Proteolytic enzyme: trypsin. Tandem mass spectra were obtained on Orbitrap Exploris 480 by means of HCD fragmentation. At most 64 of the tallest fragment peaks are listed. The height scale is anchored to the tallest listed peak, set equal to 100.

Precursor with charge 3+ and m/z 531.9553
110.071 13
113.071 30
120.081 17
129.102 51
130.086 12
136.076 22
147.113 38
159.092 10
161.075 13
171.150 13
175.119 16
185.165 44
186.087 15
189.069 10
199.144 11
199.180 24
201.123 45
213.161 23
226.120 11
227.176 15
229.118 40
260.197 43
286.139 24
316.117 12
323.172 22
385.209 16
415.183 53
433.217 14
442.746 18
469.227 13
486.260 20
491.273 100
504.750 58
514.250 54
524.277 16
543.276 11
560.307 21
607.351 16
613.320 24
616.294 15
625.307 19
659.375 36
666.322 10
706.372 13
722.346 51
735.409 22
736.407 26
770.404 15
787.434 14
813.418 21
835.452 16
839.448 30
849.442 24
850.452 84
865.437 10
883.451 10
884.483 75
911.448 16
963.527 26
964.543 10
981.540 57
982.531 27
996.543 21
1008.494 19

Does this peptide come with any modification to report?
No.

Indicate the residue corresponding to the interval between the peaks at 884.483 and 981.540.
The gap equals 97.057 and corresponds to proline (P), which has a residue mass of 97.053.

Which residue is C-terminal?
Lysine, symbol K.

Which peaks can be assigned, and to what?
147.113: y1, 260.197: y2, 560.307: y5, 659.375: y6, 787.434: y7, 884.483: y8, 442.746: y8²⁺, 981.540: y9, 491.273: y9²⁺, 229.118: b2, 415.183: b4, 514.250: b5, 613.320: b6, 129.102: y1-H2O, 130.086: y1-NH3, 543.276: y5-NH3, 770.404: y7-NH3, 385.209: y7-H2O²⁺, 963.527: y9-H2O, 201.123: a2, 486.260: a5, 171.150: internal-VV-CO, 186.087: internal-QG, 199.144: internal-VV, 226.120: internal-PQ, 286.139: internal-ADV, 316.117: internal-EAD, 323.172: internal-PPQ

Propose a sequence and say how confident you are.
VEADVVPPQVQGDLK
Confidence: near certain

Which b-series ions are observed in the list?
b2, b4, b5 and b6.

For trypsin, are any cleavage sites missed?
There are none.

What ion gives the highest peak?
m/z 491.273 represents y9²⁺, namely the last 9 residues (PPQVQGDLK), charge 2+.

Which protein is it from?
AHNAK nucleoprotein 2 (Ahnak2, A0A7N9VR94), residues 871 to 885.